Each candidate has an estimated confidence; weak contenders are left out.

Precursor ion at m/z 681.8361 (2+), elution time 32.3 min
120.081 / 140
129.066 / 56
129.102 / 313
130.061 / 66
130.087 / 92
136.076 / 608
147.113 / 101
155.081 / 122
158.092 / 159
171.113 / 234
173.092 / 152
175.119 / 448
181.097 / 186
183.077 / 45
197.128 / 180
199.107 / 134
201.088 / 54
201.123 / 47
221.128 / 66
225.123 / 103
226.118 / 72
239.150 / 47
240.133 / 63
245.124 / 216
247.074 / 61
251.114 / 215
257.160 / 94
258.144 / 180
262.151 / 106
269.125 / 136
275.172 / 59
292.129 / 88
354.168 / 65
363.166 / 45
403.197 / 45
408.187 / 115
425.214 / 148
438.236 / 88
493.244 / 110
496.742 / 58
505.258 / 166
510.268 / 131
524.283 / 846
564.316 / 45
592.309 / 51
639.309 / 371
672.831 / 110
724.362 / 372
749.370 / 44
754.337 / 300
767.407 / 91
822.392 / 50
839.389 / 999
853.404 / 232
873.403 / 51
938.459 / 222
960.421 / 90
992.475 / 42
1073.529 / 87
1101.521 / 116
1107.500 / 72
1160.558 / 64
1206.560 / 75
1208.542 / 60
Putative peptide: [-17.0265]-QLERVDDVYSR [0.99]
PTMs: cyclisation to pyroglutamate on the N-terminus | Chemical formula: C58H91N17O21 | Theoretical neutral mass: 1361.6575 Da | Precursor error: +0.1 ppm | Share of listed intensity explained: 64% | Backbone bonds with an ion: 9 of 10 | Precursor neutral mass: 1361.658 Da | Residues the ladder does not order: Q1-L2
Matched peaks: y1+ at 175.119 | y2+ at 262.151 | y3+ at 425.214 | y4+ at 524.283 | y5+ at 639.309 | y6+ at 754.337 | y7+ at 853.404 | y8++ at 505.258 | b2+ at 225.123 | b3+ at 354.168 | b4+ at 510.268 | b6+ at 724.362 | b7+ at 839.389 | b8+ at 938.459 | b9+ at 1101.521 | y1-NH3+ at 158.092 | y2-NH3+ at 245.124 | y3-NH3+ at 408.187 | y8-NH3+ at 992.475 | y8-NH3++ at 496.742 | b4-NH3+ at 493.244 | b5-NH3+ at 592.309 | a2+ at 197.128 | a9+ at 1073.529 | prec-H2O++ at 672.831 | immonium Y at 136.076

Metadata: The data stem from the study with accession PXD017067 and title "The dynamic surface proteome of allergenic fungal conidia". Sample conditions: organism: Alternaria alternata; material: resting conidia. Enzymatic digestion was performed using trypsin. Mass spectrometer: Q Exactive.